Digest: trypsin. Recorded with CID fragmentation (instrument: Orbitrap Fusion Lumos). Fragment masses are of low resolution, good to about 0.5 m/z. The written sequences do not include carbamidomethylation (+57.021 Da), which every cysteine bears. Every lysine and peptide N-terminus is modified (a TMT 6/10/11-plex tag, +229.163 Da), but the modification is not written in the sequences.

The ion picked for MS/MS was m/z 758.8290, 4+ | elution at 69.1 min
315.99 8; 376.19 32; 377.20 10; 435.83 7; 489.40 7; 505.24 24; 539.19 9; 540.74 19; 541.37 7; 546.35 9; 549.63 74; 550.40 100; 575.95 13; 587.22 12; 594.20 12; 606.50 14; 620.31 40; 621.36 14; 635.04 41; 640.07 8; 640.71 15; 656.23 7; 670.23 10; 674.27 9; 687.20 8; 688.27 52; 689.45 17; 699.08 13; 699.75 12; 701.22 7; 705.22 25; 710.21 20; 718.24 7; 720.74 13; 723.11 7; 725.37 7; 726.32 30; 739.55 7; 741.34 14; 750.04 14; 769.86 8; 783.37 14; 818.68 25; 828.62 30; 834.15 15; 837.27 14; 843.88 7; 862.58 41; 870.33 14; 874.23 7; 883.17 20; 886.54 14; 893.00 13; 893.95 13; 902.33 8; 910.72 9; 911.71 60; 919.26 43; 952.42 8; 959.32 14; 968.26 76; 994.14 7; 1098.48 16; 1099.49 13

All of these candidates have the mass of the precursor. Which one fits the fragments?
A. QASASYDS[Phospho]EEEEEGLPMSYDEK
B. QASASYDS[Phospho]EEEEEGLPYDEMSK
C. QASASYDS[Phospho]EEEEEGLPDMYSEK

A.

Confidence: 95%
Assigned peaks:
  968.26 b15++
  549.63 y7++
  911.71 b14++
  919.26 b15-H3PO4++
  635.04 y9++
  862.58 b14-H3PO4++
  620.31 y3+
  376.19 y1+
  828.62 y12++
  705.22 b11-H3PO4++
  505.24 y2+
  1098.48 y7+
  870.33 y5+
  621.36 y3+ M+1
  606.50 y8++
  783.37 y4+
  837.27 b6+
  1099.49 y7+ M+1
  893.00 y13++
  587.22 b4+
  377.20 y1+ M+1
  674.27 b5+
  952.42 b7+
  902.33 b14-H2O++
  656.23 b5-H2O+
  435.83 y5++